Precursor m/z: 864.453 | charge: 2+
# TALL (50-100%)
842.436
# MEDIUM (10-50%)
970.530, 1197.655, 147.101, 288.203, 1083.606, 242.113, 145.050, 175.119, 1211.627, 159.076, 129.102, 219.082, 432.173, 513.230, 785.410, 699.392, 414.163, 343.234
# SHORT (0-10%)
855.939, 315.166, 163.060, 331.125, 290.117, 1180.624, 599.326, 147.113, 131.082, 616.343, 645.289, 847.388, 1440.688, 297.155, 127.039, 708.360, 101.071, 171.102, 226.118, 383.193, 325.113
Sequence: SAGDTVNIKPEQAELR (prob. 0.99)
Mods: none
Theoretical neutral mass: 1726.8850 Da
Explained intensity: 69%
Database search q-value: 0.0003
Order not shown by the fragments: S1-A2, G3-D4, P10-E11, Q12-E14
Annotation:
- imm(Q), 101.071
- a2, 131.082
- b2, 159.076
- y1, 175.119
- y2, 288.203
- int TVN-H2O, 297.155
- int TVN, 315.166
- b4, 331.125
- b5-H2O, 414.163
- b5, 432.173
- b6-H2O, 513.230
- y10(2+), 599.326
- y5, 616.343
- b7, 645.289
- y12(2+), 699.392
- y14(2+), 785.410
- y7, 842.436
- precursor-NH3(2+), 855.939
- y8, 970.530
- y9, 1083.606
- y10-NH3, 1180.624
- y10, 1197.655
- b14, 1440.688

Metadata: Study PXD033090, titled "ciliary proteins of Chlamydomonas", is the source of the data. Material from Chlamydomonas reinhardtii was analysed. Recorded for this sample: strain: 21gr (CC-1690, mt+); genotype: wild type; material: cilia. The protease here was trypsin. Instrument: Q Exactive HF, HCD.